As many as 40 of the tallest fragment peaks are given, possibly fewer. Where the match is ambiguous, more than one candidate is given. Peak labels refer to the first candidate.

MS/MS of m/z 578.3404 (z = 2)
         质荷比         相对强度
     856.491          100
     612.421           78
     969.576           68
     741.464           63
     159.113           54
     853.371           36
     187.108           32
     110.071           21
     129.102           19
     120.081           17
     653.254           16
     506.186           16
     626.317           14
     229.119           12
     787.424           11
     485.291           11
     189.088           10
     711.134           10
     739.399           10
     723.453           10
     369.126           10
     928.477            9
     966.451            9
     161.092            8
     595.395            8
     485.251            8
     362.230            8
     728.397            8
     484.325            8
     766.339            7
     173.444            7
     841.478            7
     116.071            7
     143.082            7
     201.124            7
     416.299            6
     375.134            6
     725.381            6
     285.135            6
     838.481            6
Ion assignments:
416.30: y3
612.42: y5
741.46: y6
856.49: y7
969.58: y8
485.29: y8^2+
187.11: b2
129.10: y1-18
595.40: y5-17
723.45: y6-18
362.23: y6-18^2+
838.48: y7-18
159.11: a2
201.12: ID-28 internal
229.12: ID internal
First choice: SVIDEPVRLK
ID confidence: 99%
Also possible: n/a
Formula: C51H90N14O16
Matched intensity: 64%
Species: Homo sapiens
Measured neutral mass: 1154.666 Da

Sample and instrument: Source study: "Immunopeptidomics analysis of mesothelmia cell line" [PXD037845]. Species sampled: Homo sapiens. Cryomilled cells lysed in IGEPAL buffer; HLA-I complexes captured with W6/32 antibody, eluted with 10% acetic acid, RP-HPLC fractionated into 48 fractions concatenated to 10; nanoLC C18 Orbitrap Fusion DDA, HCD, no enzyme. Proteolytic digestion was not part of the sample preparation. Acquired on Orbitrap Fusion.